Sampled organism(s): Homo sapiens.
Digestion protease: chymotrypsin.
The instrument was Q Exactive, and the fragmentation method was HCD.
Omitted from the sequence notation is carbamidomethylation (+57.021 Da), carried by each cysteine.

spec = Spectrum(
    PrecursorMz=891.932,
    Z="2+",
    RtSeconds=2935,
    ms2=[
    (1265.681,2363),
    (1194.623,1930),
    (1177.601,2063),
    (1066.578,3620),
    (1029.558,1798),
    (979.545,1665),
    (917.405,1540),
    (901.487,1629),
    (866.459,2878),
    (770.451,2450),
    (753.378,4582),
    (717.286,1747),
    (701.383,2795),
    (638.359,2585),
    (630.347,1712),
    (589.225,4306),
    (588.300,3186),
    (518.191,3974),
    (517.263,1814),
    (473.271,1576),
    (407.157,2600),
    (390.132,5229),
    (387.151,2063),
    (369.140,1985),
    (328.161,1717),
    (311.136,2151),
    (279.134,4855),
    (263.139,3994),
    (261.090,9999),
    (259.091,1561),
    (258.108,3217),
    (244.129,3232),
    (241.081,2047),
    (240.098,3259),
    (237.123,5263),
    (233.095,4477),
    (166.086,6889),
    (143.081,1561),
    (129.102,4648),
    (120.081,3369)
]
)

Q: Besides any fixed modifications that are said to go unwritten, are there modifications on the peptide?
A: No, there is none to report.

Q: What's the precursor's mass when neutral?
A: Using (m/z − 1.00728) × 2, the mass is 1781.849 Da.

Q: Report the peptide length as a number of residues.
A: Residue count: 16.

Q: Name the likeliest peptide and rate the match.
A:
1. MEEQAQSLIDKTTAAF, probability 99%

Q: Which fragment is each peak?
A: 261.090 (b2+); 166.086 (y1+); 237.123 (y2+); 390.132 (b3+); 753.378 (y7+); 233.095 (a2+); 589.225 (b5+); 518.191 (b4+); 1066.578 (y10+); 120.081 (imm F); 240.098 (internal EQ-H2O); 244.129 (internal DK); 258.108 (internal EQ); 866.459 (y8+); 1265.681 (y12+); 387.151 (internal EEQ); 1177.601 (y11-NH3+); 241.081 (internal EE-H2O); 369.140 (internal EEQ-H2O); 1194.623 (y11+); 717.286 (b6+); 328.161 (internal QAQ); 979.545 (y9+); 143.081 (internal AA); 259.091 (internal EE); 917.405 (b8+)

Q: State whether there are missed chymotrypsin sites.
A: 1 left uncut: after L8.

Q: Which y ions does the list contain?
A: y1, y2, y7, y8, y9, y10, y11 and y12.

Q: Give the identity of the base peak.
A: That's b2+ at m/z 261.090, in other words the first 2 residues (ME), charge 1+.